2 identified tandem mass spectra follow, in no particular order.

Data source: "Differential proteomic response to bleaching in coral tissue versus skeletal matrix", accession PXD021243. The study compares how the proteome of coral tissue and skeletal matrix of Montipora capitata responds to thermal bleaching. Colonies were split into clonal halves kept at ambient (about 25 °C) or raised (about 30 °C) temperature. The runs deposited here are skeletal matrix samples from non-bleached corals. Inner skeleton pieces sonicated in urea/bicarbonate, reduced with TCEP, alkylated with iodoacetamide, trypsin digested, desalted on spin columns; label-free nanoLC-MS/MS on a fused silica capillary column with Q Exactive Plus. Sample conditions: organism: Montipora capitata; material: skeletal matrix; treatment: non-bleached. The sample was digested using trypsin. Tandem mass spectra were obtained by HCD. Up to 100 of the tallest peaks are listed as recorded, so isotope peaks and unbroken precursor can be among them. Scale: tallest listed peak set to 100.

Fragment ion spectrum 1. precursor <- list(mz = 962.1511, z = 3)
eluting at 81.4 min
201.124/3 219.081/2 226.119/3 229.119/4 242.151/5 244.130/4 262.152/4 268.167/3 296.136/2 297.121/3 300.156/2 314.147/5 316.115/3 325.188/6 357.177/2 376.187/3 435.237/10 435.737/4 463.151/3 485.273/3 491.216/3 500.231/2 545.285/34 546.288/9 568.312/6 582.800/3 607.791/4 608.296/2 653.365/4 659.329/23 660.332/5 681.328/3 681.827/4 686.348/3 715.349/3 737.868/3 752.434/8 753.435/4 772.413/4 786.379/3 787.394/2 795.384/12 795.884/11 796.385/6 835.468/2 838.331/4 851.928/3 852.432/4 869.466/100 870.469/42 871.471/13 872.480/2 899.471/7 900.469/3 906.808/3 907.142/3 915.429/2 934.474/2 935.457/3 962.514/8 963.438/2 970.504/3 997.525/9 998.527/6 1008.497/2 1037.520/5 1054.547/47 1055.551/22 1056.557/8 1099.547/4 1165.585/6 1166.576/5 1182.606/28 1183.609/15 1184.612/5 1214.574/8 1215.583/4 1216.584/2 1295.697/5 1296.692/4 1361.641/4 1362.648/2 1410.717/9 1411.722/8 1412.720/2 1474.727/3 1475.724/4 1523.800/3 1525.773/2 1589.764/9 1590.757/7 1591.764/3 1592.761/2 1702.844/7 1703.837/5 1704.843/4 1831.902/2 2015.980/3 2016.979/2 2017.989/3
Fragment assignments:
mz,ion
869.466,y7
1054.547,y9
870.469,y7+i
545.285,y4
1182.606,y10
659.329,y5
1055.551,y9+i
1183.609,y10+i
871.471,a9
795.384,b15^2
795.884,b15^2+i
435.237,y7^2
1589.764,b15
546.288,y4+i
1410.717,y12
997.525,y8
752.434,b8
1214.574,b12
1056.557,y9+2i
1411.722,y12+i
1590.757,b15+i
899.471,b9
1702.844,b16
1165.585,y10-17
325.188,internal PIN
998.527,y8+i
796.385,b15^2+2i
1295.697,y11
1184.612,y10+2i
660.332,y5+i
314.147,internal QGQ
1703.837,b16+i
242.151,internal IQ
1037.520,y9-17
1704.843,b16+2i
607.791,b12^2
1099.547,b11
1361.641,b13
435.737,y7^2+i
653.365,b7
1215.583,b12+i
1475.724,b14+i
852.432,y7-17
753.435,b8+i
262.152,y2
244.130,internal DK
772.413,y6
1296.692,y11+i
681.827,b13^2+i
229.119,internal ID
1474.727,b14
201.124,internal ID-28
376.187,internal DFL
1523.800,y13
582.800,y10-18^2
1591.764,b15+2i
2017.989,b19+2i
485.273,b5
2015.980,b19
268.167,internal PAV
900.469,b9+i
970.504,b10
226.119,internal QP
935.457,b18-18^2
786.379,b15-18^2
851.928,b16^2
681.328,b13^2
491.216,internal DFLD
737.868,b14^2
463.151,internal M(ox)AED
316.115,internal AED
835.468,b9-64
2016.979,b19+i
1412.720,y12+2i
1592.761,b15+3i
1008.497,b19^2
608.296,b12^2+i
1362.648,b13+i
872.480,a9+i
1216.584,b12+2i
357.177,internal DIQ
300.156,b3
219.081,internal M(ox)A
Possible sequences:
  AIDKGPAVM(ox)AEDFLDIQGQPINPWSR (very strong)
Precursor mass error: +3.1 ppm

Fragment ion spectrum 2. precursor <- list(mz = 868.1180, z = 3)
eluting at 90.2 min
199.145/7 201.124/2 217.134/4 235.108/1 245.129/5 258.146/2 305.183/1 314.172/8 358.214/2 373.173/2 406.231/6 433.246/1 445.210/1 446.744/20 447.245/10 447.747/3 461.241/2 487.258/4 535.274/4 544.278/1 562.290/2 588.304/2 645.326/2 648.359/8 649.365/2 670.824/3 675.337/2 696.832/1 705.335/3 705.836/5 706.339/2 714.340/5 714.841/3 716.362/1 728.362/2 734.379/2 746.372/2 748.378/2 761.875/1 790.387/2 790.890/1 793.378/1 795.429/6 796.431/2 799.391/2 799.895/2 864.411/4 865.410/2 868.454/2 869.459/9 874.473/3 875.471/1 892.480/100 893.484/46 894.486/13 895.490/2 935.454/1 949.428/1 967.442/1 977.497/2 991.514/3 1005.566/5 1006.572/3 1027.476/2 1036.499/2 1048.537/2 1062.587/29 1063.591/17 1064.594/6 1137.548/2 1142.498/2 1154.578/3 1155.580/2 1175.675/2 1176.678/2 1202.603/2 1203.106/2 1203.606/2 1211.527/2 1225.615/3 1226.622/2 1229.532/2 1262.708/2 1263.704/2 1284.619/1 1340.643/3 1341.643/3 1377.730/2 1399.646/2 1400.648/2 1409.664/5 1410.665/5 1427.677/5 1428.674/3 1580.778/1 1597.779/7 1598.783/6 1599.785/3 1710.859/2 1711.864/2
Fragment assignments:
mz,ion
892.480,y8
893.484,y8+i
1062.587,y10
446.744,y8^2
1063.591,y10+i
894.486,y8+2i
447.245,y8^2+i
648.359,y6
314.172,b3
1597.779,b15
199.145,b2
795.429,y7
1598.783,b15+i
1064.594,y10+2i
406.231,y4
705.836,b13-18^2+i
714.340,b13^2
1410.665,b13-18+i
1427.677,b13
1409.664,b13-18
245.129,internal PF
1005.566,y9
535.274,y5
487.258,b9-18^2
217.134,internal PF-28
714.841,b13^2+i
447.747,y8^2+2i
705.335,b13-18^2
991.514,b9
1340.643,b12
874.473,y8-18
1341.643,b12+i
1006.572,y9+i
1428.674,b13+i
1599.785,b15+2i
1225.615,b11
670.824,b12^2
1154.578,b10
1175.675,y11
1203.606,y22^2+2i
1203.106,y22^2+i
1711.864,b16+i
1710.859,b16
799.391,b15^2
258.146,internal KE
649.365,y6+i
1202.603,y22^2
588.304,internal PFLET
358.214,internal IPF
562.290,b5
461.241,b4
1137.548,b10-17
1262.708,y12
1226.622,b11+i
706.339,b13-18^2+2i
799.895,b15^2+i
734.379,b7
645.326,b6-18
1263.704,y12+i
796.431,y7+i
895.490,y8+3i
373.173,internal DSLG
1176.678,y11+i
790.387,b15-18^2
201.124,y2-17
1155.580,b10+i
675.337,internal PFLETS
1377.730,y13
875.471,y8-18+i
235.108,internal YA
544.278,b5-18
305.183,y3
790.890,b15-18^2+i
433.246,a4
761.875,b14-18^2
716.362,b7-18
Possible sequences:
  VVDFTTAKEYADSLGIPFLETSAK (very strong)
Precursor mass error: +4.1 ppm